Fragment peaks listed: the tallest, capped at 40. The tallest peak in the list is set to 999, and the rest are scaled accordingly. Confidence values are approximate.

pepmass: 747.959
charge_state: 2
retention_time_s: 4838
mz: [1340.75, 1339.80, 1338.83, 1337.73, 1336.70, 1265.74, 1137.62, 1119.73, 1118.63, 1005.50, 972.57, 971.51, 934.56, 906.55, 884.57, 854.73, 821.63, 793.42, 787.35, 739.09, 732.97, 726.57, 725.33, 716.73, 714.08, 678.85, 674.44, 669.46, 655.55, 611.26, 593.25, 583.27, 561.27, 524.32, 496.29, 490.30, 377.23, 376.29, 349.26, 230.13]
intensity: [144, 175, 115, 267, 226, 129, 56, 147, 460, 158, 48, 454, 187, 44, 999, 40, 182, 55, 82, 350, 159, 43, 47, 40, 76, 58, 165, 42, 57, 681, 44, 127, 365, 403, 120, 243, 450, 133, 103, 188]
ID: (tmt)-FFSPLLANK(tmt)
Posterior probability: 99%
Calculated mass: 1493.9012 Da
Cleavages seen: 8 of 8
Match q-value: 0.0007
Organism: Mus musculus
Residues the ladder does not order: none
Ion assignments:
884.57  y6
611.26  b3
1118.63  y8
971.51  y7
377.23  b1
524.32  b2
561.27  y3
739.09  precursor-H2O^2+
490.30  y2
934.56  b6
821.63  b5
674.44  y4
1005.50  b7
1119.73  y8 iso1
376.29  y1
583.27  a3
496.29  a2
349.26  a1
787.35  y5
793.42  a5
972.57  y7 iso1
906.55  a6
593.25  b3-H2O

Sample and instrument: The study's record names Homo sapiens and Mus musculus. The sample: material: sorted blood reticulocytes; method: TMT multiplexed, SPS-MS3 with FAIMS; fraction: BPRP fraction 04. Proteolysis was carried out with trypsin. Fragmentation by CID. Expect fragment mass errors of up to 0.5 m/z.